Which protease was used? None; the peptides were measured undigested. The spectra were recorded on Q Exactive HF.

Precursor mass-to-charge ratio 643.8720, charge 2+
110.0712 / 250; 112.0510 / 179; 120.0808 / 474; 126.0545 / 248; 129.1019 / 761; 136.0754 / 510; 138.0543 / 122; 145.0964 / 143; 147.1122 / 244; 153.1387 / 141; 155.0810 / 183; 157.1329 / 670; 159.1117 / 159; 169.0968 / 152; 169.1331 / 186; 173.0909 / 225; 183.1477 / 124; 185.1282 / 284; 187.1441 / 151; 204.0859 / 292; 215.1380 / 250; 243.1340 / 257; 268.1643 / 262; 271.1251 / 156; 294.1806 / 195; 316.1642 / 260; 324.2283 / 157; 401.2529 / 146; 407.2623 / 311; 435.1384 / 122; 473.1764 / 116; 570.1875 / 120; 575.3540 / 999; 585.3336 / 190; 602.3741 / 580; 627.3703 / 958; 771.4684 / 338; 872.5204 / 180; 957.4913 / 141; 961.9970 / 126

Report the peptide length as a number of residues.
Number of residues: 12.

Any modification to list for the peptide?
No, nothing to report.

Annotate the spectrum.
ion	m/z
y1	147.1122
y3	407.2623
y5	575.3540
y7	771.4684
y8	872.5204
b2	173.0909
y1-H2O	129.1019
b2-H2O	155.0810
b3-H2O	268.1643
a2	145.0964
internal PVP	294.1806
internal PAF	316.1642
F immonium	120.0808

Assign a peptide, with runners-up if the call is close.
{"ATLETPVPAFLK": "high"}

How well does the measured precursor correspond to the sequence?
Error +1.0 ppm vs. calculated m/z 643.8714.

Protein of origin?
Nestin (NES, P48681), residues 362 to 373.

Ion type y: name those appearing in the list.
y1, y3, y5, y7 and y8.